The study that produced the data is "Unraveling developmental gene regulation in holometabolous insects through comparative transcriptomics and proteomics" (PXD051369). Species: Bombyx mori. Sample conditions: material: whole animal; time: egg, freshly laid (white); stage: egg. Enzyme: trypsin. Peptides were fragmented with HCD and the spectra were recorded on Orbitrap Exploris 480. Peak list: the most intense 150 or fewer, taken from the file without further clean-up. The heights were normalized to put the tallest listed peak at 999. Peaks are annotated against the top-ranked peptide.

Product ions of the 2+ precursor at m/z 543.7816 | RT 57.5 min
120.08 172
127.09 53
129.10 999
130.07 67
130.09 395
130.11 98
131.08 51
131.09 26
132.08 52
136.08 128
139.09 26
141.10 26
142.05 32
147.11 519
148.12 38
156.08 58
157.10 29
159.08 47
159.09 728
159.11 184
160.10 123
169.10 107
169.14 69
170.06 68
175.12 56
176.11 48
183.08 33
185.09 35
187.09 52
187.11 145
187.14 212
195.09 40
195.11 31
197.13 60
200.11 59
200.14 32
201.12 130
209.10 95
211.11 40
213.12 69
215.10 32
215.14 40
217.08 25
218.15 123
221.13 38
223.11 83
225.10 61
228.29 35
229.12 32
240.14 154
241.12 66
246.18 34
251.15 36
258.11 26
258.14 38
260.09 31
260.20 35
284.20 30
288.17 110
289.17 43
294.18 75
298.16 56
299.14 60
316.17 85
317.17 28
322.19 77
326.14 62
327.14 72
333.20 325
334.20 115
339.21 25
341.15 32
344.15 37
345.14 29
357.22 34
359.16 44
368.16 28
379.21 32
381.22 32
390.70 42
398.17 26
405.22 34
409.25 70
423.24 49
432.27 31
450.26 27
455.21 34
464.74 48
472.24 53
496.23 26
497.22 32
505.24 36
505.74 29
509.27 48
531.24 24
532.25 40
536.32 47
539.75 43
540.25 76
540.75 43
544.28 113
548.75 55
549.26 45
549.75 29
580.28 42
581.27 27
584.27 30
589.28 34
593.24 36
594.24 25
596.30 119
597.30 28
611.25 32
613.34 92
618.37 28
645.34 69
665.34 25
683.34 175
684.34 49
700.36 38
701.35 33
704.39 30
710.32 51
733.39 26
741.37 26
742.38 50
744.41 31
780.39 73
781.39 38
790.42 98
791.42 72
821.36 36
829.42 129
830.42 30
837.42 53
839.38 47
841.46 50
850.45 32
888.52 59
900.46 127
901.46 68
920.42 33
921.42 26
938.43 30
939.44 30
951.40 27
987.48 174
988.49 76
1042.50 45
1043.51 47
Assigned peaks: 147.11 = y_1 | 246.18 = y_2 | 409.25 = y_3 | 613.34 = y_5 | 742.38 = y_6 | 829.42 = y_7 | 900.46 = y_8 | 987.48 = y_9 | 187.11 = b_2 | 258.14 = b_3 | 531.24 = b_6 | 129.10 = y_1-H2O | 130.09 = y_1-NH3 | 596.30 = y_5-NH3 | 169.10 = b_2-H2O | 240.14 = b_3-H2O | 159.11 = a_2 | 345.14 = internal ASEG | 368.16 = internal GFY | 120.08 = F immonium | 136.08 = Y immonium | 130.11 = y_1-H2O M+1 | 148.12 = y_1 M+1 | 597.30 = y_5-NH3 M+1 | 830.42 = y_7 M+1 | 901.46 = y_8 M+1 | 988.49 = y_9 M+1
Call: VSASEGFYVK
Est. probability: 99%
Mods: none
Formula: C50H75N11O16
Calculated monoisotopic mass: 1085.5393 Da
Explained intensity: 36%
Bonds covered: 9 of 9
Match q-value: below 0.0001
Protein: Replication protein A small subunit (BmRPA3, Q5TLD1)
Observed mass: 1085.549 Da